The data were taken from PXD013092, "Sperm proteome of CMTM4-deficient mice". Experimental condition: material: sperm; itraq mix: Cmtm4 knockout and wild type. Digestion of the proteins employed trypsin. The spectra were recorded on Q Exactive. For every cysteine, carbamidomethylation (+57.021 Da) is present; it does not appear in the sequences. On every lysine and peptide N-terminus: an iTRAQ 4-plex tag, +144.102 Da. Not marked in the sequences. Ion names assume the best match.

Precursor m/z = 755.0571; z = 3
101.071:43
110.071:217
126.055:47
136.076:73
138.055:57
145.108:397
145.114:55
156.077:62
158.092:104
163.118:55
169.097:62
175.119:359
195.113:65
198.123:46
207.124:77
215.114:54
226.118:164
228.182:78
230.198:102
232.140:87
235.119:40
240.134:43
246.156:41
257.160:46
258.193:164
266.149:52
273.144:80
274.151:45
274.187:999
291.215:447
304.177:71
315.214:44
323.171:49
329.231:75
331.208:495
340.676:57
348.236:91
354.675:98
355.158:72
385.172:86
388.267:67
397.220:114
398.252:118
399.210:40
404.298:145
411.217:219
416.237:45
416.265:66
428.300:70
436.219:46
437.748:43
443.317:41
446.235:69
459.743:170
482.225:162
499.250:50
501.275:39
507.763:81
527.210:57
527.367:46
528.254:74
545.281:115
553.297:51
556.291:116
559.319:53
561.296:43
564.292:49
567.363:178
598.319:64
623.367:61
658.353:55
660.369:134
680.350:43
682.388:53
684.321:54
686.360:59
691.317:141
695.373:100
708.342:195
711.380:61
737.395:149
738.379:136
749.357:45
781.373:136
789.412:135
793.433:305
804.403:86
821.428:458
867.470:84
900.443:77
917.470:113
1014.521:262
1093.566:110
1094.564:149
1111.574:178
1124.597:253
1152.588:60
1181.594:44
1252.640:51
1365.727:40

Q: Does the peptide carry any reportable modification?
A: No, nothing to report.

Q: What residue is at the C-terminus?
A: Arginine, written R.

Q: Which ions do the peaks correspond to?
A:
- 175.119: y1
- 232.140: y2
- 331.208: y3
- 446.235: y4
- 559.319: y5
- 660.369: y6
- 789.412: y7
- 917.470: y8
- 1014.521: y9
- 507.763: y9 2+
- 1111.574: y10
- 556.291: y10 2+
- 416.237: b2
- 545.281: b3
- 273.144: b3 2+
- 708.342: b4
- 354.675: b4 2+
- 821.428: b5
- 411.217: b5 2+
- 459.743: b6 2+
- 1152.588: b8
- 158.092: y1-NH3
- 215.114: y2-NH3
- 900.443: y8-NH3
- 499.250: y9-NH3 2+
- 1093.566: y10-H2O
- 399.210: b2-NH3
- 528.254: b3-NH3
- 691.317: b4-NH3
- 804.403: b5-NH3
- 680.350: a4
- 793.433: a5
- 1124.597: a8
- 195.113: internal-PP
- 198.123: internal-PQ-CO
- 207.124: internal-PH-CO
- 226.118: internal-PQ
- 235.119: internal-PH
- 323.171: internal-PPQ
- 355.158: internal-PQE
- 684.321: internal-PQETLD
- 101.071: Imm-Q
- 110.071: Imm-H
- 136.076: Imm-Y
- 145.108: intact tag
- 1094.564: y10-H2O isotope

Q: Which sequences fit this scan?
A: RDEYLPPHPPQETLDVGR - very strong